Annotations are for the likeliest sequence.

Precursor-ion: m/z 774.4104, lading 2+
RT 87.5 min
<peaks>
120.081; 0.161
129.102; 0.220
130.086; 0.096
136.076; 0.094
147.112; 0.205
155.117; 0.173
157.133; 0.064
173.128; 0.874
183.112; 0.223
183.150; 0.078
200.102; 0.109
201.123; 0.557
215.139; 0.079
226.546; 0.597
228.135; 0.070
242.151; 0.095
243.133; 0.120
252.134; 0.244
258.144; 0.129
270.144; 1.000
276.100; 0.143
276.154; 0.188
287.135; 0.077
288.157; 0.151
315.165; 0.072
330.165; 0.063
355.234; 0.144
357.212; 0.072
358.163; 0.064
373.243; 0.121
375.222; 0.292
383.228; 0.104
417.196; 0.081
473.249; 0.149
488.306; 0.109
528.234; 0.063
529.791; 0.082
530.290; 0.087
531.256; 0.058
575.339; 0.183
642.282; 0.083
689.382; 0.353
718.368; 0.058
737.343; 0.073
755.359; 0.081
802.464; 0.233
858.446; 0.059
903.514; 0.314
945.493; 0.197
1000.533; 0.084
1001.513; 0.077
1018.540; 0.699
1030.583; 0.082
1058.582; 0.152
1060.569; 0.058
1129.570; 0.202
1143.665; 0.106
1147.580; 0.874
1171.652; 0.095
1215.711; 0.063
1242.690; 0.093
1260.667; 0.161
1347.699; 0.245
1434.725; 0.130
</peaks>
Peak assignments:
* 129.102 = y(1)-H2O
* 130.086 = y(1)-NH3
* 147.112 = y(1)
* 173.128 = a(2)
* 183.112 = b(2)-H2O
* 201.123 = b(2)
* 215.139 = internal TI
* 228.135 = internal IN
* 243.133 = internal IE
* 258.144 = y(2)-H2O
* 270.144 = b(3)-H2O
* 276.154 = y(2)
* 288.157 = b(3)
* 315.165 = internal INS
* 330.165 = internal SIE
* 357.212 = y(3)-H2O
* 358.163 = internal IED
* 375.222 = y(3)
* 383.228 = b(4)-H2O
* 417.196 = internal SSIE
* 488.306 = y(4)
* 575.339 = y(5)
* 689.382 = y(6)
* 802.464 = y(7)
* 903.514 = y(8)
* 1000.533 = y(9)-H2O
* 1001.513 = y(9)-NH3
* 1018.540 = y(9)
* 1129.570 = y(10)-H2O
* 1147.580 = y(10)
* 1260.667 = y(11)
* 1347.699 = y(12)
* 1434.725 = y(13)
Best candidate: LSSIEDTINSIVEK (prob. 99%)
Modified residues: none | Backbone bonds with an ion: 13 of 13 | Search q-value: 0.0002 | Source protein: S-layer protein (Ferpe_0956, H9UC23) | Residues: 424-437 | Organism: Fervidobacterium pennivorans

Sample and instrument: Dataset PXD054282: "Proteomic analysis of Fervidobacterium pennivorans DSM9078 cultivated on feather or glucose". The material is from Fervidobacterium pennivorans DSM 9078. Sample conditions: strain: DSM 9078; genome: CP003260. The protease here was trypsin. Acquisition instrument: Orbitrap Exploris 480.